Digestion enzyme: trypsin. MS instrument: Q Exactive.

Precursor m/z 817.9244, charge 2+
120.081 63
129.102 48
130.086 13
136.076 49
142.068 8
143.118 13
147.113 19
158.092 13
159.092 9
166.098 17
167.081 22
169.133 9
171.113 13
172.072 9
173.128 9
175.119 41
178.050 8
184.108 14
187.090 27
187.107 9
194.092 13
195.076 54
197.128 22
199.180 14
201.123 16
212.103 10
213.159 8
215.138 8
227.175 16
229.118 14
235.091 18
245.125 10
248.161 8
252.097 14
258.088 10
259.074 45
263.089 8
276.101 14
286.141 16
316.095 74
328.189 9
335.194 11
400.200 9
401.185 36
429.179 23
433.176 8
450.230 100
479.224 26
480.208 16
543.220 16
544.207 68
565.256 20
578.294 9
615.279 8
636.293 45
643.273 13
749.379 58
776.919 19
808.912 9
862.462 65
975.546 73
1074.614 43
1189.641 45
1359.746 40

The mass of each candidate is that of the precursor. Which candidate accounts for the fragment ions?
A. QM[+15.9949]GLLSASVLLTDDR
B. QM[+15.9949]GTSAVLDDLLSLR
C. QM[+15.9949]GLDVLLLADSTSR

Answer: C

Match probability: 0.99
Interpreted peaks: int. GL-CO (143.118), y1-NH3 (158.092), int. GL (171.113), y1 (175.119), int. LL-CO (199.180), int. LD-CO (201.123), b2-CH4SO (212.103), int. VL (213.159), int. LL (227.175), int. LD (229.118), y2-NH3 (245.125), b2-H2O (258.088), b2-NH3 (259.074), b2 (276.101), int. GLD (286.141), b3-NH3 (316.095), int. LDV (328.189), b4-NH3 (429.179), int. M[+15.9949]GLD (433.176), y4 (450.230), b5-H2O (543.220), b5-NH3 (544.207), y5 (565.256), y6 (636.293), b6-NH3 (643.273), y7 (749.379), precursor-H2O++ (808.912), y8 (862.462), y9 (975.546), y10 (1074.614), y11 (1189.641), y13 (1359.746)